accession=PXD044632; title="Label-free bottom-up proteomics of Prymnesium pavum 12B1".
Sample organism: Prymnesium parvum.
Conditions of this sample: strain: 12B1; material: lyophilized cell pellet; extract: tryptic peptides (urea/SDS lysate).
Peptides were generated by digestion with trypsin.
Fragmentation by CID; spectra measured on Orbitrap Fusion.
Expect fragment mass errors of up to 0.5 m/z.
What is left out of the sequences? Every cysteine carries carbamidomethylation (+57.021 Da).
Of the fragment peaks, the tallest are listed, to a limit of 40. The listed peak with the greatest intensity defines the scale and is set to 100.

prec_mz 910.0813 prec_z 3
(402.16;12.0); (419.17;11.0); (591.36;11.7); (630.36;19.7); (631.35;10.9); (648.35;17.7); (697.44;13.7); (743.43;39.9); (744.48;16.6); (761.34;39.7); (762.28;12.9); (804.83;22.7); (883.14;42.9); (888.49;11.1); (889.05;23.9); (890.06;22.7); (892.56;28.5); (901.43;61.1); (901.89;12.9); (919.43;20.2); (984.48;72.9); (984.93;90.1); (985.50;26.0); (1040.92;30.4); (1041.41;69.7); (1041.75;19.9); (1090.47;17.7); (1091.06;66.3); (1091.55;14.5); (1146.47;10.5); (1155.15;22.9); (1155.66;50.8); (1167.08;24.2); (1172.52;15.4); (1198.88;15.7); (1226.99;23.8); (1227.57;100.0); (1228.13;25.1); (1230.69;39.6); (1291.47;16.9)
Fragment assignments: {"y22^2": 1227.57, "y17^2": 984.93, "y18^2": 1041.41, "b8": 761.34, "y20^2": 1155.15, "b7-H2O": 630.36, "b7": 648.35, "y19^2": 1090.47, "y24^2 or b24^2": 1291.47, "y21^2": 1198.88, "b8 iso1": 762.28, "b5-H2O": 402.16}
Proposed peptide: M(ox)GAGSEVLPDETVISDVM(ox)GDRFENK [very likely]
Calculated mass: 2727.2368 Da; Precursor error: -5.4 ppm; Explained intensity: 36%; Cleavages seen: 6 of 24; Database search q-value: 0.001; Protein: Uncharacterized protein (AB1Y20_013876, A0AB34IHR0); Organism: Prymnesium parvum; Observed mass: 2727.222 Da; Order not shown by the fragments: M1-A3, P9-K25